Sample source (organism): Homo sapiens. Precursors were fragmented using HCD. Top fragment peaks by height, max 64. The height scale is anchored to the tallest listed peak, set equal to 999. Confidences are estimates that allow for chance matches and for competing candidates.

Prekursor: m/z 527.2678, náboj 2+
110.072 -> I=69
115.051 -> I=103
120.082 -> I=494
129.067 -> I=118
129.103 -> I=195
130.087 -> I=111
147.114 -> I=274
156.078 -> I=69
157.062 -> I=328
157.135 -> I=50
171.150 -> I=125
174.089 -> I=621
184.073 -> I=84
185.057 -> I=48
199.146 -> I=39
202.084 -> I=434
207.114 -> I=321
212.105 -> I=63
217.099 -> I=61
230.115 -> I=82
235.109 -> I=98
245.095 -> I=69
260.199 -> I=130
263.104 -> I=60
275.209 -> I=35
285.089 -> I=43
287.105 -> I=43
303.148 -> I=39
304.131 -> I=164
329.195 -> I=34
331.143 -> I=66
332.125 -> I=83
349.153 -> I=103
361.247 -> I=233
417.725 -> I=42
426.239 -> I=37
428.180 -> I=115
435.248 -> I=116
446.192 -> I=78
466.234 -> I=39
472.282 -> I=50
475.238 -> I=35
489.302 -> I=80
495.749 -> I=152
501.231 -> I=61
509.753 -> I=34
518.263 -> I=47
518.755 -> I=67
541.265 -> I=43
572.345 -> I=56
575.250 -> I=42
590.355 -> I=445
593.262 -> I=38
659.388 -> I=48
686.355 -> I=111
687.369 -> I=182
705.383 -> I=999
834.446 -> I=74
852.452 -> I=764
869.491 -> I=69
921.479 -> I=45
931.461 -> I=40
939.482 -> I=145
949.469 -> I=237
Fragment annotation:
y1 147.114
y2 260.199
y3 361.247
y4 489.302
y5 590.355
y6 705.383
y7 852.452
y8 939.482
b2 202.084
b3 349.153
y1-H2O 129.103
y1-NH3 130.087
y4-NH3 472.282
y5-H2O 572.345
y6-H2O 687.369
y7-H2O 834.446
y7-H2O²⁺ 417.725
y8-H2O 921.479
b2-H2O 184.073
b2-NH3 185.057
b3-H2O 331.143
b3-NH3 332.125
a2 174.089
precursor-H2O²⁺ 518.263
precursor-NH3²⁺ 518.755
int(SF-CO) 207.114
int(TQ-H2O) 212.105
int(SF-H2O) 217.099
int(TQ) 230.115
int(SF) 235.109
int(FD) 263.104
int(DTQT) 446.192
Imm-F 120.082
Candidate peptides:
* NSFDTQTLK (99%)
Calculated mass: 1052.5138 Da
Precursor mass error: +6.8 ppm
From protein: Natural cytotoxicity triggering receptor 3 ligand 1 (NCR3LG1, Q68D85)
Location: 306-314
Species: Homo sapiens
Precursor neutral mass: 1052.521 Da
Residues the ladder does not order: none